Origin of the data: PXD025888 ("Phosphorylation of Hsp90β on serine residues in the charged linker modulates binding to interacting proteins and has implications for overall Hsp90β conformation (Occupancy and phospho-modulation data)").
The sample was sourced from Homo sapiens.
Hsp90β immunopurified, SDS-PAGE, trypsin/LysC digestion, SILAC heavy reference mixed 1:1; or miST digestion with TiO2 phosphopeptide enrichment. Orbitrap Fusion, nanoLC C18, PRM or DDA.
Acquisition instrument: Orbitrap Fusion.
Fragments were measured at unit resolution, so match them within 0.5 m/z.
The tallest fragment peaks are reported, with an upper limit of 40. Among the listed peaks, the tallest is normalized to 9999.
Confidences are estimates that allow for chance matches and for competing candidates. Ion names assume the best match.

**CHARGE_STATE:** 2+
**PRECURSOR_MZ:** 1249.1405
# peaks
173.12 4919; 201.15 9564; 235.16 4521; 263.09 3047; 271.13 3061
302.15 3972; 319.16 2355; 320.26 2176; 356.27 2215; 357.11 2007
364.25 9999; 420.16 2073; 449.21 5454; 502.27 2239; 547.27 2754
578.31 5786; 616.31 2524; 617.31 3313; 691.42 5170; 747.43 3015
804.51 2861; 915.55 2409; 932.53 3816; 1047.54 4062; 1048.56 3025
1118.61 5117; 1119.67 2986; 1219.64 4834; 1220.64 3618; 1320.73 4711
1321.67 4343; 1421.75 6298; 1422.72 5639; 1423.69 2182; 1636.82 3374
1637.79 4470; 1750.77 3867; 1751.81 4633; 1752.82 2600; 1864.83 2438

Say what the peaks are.
302.15 -> y2 +FK[+8.0142] | 449.21 -> y3 +F | 578.31 -> y4 +E | 691.42 -> y5 +L | 804.51 -> y6 +L | 932.53 -> y7 +Q | 1047.54 -> y8 +D | 1118.61 -> y9 +A | 1219.64 -> y10 +T | 1320.73 -> y11 +T | 1421.75 -> y12 +T | 1636.82 -> y14 +SQ | 1750.77 -> y15 +N | 201.15 -> b2 +TV | 364.25 -> b3 +Y | 747.43 -> b7 | 915.55 -> y7-17 | 502.27 -> b5-18 | 616.31 -> b6-18 | 617.31 -> b6-17 | 173.12 -> a2 | 1048.56 -> y8 13C | 1119.67 -> y9 13C | 1220.64 -> y10 13C | 1321.67 -> y11 13C | 1422.72 -> y12 13C | 1751.81 -> y15 13C

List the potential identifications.
TVYVGNLNSQTTTADQLLEFFK[+8.0142]
How sure: confident, 99%